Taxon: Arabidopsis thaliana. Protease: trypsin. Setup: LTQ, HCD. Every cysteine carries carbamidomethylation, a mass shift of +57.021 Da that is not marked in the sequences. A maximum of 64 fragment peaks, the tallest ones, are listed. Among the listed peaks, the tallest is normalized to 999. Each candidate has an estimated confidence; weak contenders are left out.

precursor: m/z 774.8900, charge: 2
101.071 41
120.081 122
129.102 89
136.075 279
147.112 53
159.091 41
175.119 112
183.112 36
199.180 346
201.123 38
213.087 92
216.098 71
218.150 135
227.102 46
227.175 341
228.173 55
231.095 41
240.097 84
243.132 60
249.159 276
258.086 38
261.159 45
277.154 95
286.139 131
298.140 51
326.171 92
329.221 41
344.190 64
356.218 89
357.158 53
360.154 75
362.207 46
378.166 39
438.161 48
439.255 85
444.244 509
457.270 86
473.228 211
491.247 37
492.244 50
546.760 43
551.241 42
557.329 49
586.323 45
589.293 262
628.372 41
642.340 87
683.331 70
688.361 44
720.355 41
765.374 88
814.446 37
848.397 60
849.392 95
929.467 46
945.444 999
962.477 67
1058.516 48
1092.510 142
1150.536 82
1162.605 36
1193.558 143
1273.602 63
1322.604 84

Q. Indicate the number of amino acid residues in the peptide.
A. It contains 13 residues.

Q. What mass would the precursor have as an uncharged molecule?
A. 1547.765 Da, calculated as (m/z − 1.00728) × 2.

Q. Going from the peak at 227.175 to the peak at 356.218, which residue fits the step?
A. The gap equals 129.043 and corresponds to glutamate (E), which has a residue mass of 129.043.

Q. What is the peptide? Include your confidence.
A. LLETFPCVPSTER 0.99

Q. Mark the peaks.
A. {"120.081": "imm F", "175.119": "y1", "199.180": "a2", "227.175": "b2", "243.132": "int(LE)", "286.139": "int(PST)", "356.218": "b3", "357.158": "int(PCV)", "360.154": "int(ETF-H2O)", "378.166": "int(ETF)", "439.255": "b4-H2O", "457.270": "b4", "473.228": "y8(2+)", "491.247": "int(LETF)", "492.244": "y4", "546.760": "y9(2+)", "586.323": "b5-H2O", "589.293": "y5", "688.361": "y6", "848.397": "y7", "945.444": "y8", "1092.510": "y9", "1193.558": "y10", "1322.604": "y11"}
Probable co-eluting peptide: YLSQEDWAIPEAK (2+, m/z 775.38): y1 147.112, y2 218.150, b2 277.154, y4 444.244, y5 557.329, y7 814.446, y8 929.467, y9 1058.516, y11 1273.602